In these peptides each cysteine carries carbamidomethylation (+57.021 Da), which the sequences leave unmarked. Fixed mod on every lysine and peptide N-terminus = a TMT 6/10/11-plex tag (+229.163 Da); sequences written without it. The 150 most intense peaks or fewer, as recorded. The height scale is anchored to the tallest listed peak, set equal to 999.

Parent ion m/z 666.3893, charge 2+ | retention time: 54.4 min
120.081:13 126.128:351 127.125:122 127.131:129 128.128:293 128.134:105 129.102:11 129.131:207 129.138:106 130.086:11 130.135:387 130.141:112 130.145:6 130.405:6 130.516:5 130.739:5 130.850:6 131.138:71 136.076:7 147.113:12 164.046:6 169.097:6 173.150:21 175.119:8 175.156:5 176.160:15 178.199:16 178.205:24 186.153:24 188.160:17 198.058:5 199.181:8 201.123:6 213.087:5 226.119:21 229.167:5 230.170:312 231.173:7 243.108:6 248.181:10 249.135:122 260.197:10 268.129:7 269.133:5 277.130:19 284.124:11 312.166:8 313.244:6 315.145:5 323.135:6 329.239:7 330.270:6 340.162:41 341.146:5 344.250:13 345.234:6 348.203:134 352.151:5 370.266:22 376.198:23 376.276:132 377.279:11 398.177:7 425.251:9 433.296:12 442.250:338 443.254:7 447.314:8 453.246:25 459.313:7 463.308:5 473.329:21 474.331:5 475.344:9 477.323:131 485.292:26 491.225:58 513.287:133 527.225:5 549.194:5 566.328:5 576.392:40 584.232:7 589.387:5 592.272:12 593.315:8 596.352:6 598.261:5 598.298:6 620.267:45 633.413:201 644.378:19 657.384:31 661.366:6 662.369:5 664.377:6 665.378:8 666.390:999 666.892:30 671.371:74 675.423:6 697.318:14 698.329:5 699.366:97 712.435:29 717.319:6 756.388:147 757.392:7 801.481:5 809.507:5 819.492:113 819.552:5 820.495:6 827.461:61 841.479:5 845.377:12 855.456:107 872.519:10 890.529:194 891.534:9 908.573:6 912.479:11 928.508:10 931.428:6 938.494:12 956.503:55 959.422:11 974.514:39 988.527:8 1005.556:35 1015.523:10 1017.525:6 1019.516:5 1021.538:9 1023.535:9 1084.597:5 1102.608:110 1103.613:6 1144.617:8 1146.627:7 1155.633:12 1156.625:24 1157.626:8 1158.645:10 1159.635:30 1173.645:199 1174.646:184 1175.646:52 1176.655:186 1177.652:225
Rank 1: PDAWGVTK
Chance of being right: 0.99
Elemental formula: C56[13C]8H100N12[15N]2O16; Mass error: -0.8 ppm; Intensity explained: 69%; Cleavages seen: 7 of 7; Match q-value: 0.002
Matched peaks: {"666.390": "precursor^2+", "130.135": "reporter ion", "126.128": "reporter ion", "442.250": "b2", "230.170": "cleaved tag", "128.128": "reporter ion", "129.131": "reporter ion", "633.413": "y4", "890.529": "y6", "756.388": "b5", "513.287": "b3", "376.276": "y1", "477.323": "y2", "127.131": "reporter ion", "127.125": "reporter ion", "819.492": "y5", "130.141": "reporter ion", "855.456": "b6", "129.138": "reporter ion", "128.134": "reporter ion", "699.366": "b4", "671.371": "a4", "131.138": "reporter ion", "827.461": "a6", "956.503": "b7", "576.392": "y3", "1005.556": "y7", "657.384": "precursor-H2O^2+", "666.892": "precursor^2+ 13C", "485.292": "a3", "938.494": "b7-H2O", "377.279": "y1 13C", "872.519": "y6-H2O", "928.508": "a7", "891.534": "y6 13C", "988.527": "y7-NH3", "757.392": "b5 13C", "443.254": "b2 13C", "231.173": "cleaved tag 13C", "459.313": "y2-H2O", "130.145": "reporter ion", "820.495": "y5 13C", "201.123": "int(VT)", "801.481": "y5-H2O", "315.145": "int(AWG)"}

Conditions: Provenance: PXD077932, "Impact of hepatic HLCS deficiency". The sample was sourced from Mus musculus. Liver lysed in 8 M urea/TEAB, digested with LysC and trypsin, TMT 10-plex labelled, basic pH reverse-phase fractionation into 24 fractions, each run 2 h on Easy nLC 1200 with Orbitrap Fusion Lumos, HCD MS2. Experimental condition: run type: fraction series; material: liver; genotype: Hlcs floxed; time: 24 h fasted; tmt mix: eGFP-injected control and iCre-injected Hlcs liver knockout; fraction: 8. Proteins were cut into peptides with trypsin. Instrument: Orbitrap Fusion Lumos (fragmentation by HCD).